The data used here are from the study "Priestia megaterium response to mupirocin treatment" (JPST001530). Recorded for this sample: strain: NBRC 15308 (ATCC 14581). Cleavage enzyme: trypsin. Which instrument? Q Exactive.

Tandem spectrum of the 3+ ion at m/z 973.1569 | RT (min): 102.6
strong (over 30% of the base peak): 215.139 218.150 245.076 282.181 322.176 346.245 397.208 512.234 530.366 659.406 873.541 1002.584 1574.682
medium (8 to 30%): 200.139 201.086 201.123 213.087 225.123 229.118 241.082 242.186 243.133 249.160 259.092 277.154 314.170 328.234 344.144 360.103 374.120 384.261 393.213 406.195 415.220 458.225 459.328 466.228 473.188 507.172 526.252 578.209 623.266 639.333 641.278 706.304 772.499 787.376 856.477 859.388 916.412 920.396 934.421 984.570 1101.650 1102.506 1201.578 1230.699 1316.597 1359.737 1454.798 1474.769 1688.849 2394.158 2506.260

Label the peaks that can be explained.
218.15 is y2; 346.25 is y3; 459.33 is y4; 530.37 is y5; 659.41 is y6; 772.50 is y7; 873.54 is y8; 1002.58 is y9; 1101.65 is y10; 1230.70 is y11; 1359.74 is y12; 1474.77 is y13; 1688.85 is y15; 2394.16 is y21; 243.13 is b2; 639.33 is b6; 200.14 is y2-H2O; 201.12 is y2-NH3; 328.23 is y3-H2O; 984.57 is y9-H2O; 225.12 is b2-H2O; 322.18 is b3-H2O; 393.21 is b4-H2O; 215.14 is a2; 201.09 is int. EA; 229.12 is int. LD; 241.08 is int. EE-H2O; 242.19 is int. LK; 245.08 is int. DE; 259.09 is int. EE; 282.18 is int. LPA; 314.17 is int. LEA; 344.14 is int. LDD; 360.10 is int. DDE; 374.12 is int. DEE; 384.26 is int. ALKA; 397.21 is int. PALD; 415.22 is int. TLEA; 458.23 is int. KDVD; 473.19 is int. LDDE; 507.17 is int. DDEF; 512.23 is int. PALDD; 641.28 is int. PALDDE

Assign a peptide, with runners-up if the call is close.
* ELPALDDEFAKDVDEEVETLEALKAK, 0.99

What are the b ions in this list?
b2 and b6.